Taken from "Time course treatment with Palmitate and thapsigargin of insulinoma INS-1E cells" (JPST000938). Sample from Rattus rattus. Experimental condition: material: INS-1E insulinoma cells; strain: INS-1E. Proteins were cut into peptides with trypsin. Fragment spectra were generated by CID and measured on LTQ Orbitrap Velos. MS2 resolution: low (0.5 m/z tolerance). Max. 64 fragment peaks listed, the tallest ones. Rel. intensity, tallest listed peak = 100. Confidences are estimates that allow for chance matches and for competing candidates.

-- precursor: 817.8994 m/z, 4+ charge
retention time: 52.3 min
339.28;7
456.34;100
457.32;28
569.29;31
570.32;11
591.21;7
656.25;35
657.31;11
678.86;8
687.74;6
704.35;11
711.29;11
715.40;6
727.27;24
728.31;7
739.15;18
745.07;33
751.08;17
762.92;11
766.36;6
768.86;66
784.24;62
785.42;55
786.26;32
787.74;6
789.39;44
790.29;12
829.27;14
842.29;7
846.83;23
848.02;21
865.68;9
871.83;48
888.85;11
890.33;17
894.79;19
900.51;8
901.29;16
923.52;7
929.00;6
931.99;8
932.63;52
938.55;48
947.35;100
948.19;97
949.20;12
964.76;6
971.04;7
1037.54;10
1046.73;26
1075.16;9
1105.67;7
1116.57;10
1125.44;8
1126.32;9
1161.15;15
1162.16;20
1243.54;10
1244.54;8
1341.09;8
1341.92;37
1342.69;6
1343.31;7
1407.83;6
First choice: [+304.2054]-ETEAHVC[+57.0215]FEGLDSDPTGTAYGASIPLAR [firm, 99%]
PTMs: an iTRAQ 8-plex tag on the N-terminus and carbamidomethylation on C7 | Share of listed intensity explained: 44% | Cleavages seen: 12 of 27 | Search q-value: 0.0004 | Protein: Sulfite oxidase, mitochondrial (Suox, Q07116) | Neutral mass: 3267.568 Da
Annotated peaks:
339.28;7 = ?
456.34;100 = y(4)+
457.32;28 = y(4)+ isotope
569.29;31 = y(5)+
570.32;11 = y(5)+ isotope
591.21;7 = ?
656.25;35 = y(6)+
657.31;11 = y(6)+ isotope
678.86;8 = y(14)-H2O++
687.74;6 = y(14)++
704.35;11 = b(9)++
711.29;11 = ?
715.40;6 = ?
727.27;24 = y(7)+
728.31;7 = y(7)+ isotope
739.15;18 = ?
745.07;33 = y(15)++
751.08;17 = ?
762.92;11 = ?
766.36;6 = y(8)-H2O+
768.86;66 = ?
784.24;62 = y(8)+
785.42;55 = ?
786.26;32 = ?
787.74;6 = ?
789.39;44 = b(11)++ or y(16)++
790.29;12 = ?
829.27;14 = ?
842.29;7 = ?
846.83;23 = b(12)++ or y(17)++
848.02;21 = ?
865.68;9 = ?
871.83;48 = ?
888.85;11 = ?
890.33;17 = b(13)++
894.79;19 = ?
900.51;8 = ?
901.29;16 = ?
923.52;7 = ?
929.00;6 = ?
931.99;8 = ?
932.63;52 = ?
938.55;48 = ?
947.35;100 = y(9)+
948.19;97 = ?
949.20;12 = ?
964.76;6 = ?
971.04;7 = ?
1037.54;10 = ?
1046.73;26 = b(16)++
1075.16;9 = b(17)++
1105.67;7 = ?
1116.57;10 = ?
1125.44;8 = ?
1126.32;9 = b(18)++
1161.15;15 = ?
1162.16;20 = ?
1243.54;10 = b(20)++
1244.54;8 = ?
1341.09;8 = ?
1341.92;37 = ?
1342.69;6 = ?
1343.31;7 = ?
1407.83;6 = ?